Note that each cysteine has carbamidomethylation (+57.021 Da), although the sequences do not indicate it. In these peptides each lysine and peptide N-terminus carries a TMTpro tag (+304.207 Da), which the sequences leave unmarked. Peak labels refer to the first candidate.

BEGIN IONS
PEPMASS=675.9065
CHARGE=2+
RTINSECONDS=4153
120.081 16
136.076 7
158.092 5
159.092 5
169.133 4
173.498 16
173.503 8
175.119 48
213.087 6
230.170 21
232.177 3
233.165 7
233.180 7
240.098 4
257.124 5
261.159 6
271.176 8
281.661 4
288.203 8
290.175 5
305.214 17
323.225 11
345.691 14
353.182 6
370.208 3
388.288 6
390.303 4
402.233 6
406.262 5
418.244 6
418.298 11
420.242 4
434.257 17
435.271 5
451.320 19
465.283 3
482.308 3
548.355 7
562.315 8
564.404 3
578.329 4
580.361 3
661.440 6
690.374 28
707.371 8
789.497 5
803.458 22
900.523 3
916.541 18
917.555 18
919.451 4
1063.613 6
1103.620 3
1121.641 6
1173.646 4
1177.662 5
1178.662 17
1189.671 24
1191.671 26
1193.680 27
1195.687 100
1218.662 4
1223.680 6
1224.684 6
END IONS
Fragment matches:
y1+ 175.119
y2+ 288.203
y3+ 435.271
y4+ 548.355
y5+ 661.440
y6+ 789.497
y7+ 917.555
b1+ 434.257
b2+ 562.315
b3+ 690.374
b4+ 803.458
b5+ 916.541
b6+ 1063.613
y1-NH3+ 158.092
y2-NH3+ 271.176
y3-NH3+ 418.244
y7-NH3+ 900.523
a1+ 406.262
int. QQL 370.208
imm. F 120.081
cleaved tag 305.214
Candidate: EQQLLFIR [very high]
PTMs: only the fixed ones | Elemental formula: C56[13C]7H104N14[15N]2O16 | Error: -0.5 ppm | Explained intensity: 37% | Cleavages seen: 7 of 7 | Protein's organism: Rattus norvegicus | Precursor neutral mass: 1349.798 Da

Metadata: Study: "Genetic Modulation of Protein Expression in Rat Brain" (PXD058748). Derived from Rattus norvegicus. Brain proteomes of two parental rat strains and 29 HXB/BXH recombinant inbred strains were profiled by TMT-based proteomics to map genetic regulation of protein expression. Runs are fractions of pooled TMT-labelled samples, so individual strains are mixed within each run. Sample details: material: whole brain. Enzymatic digestion was performed using trypsin. These are HCD spectra acquired on Orbitrap Fusion.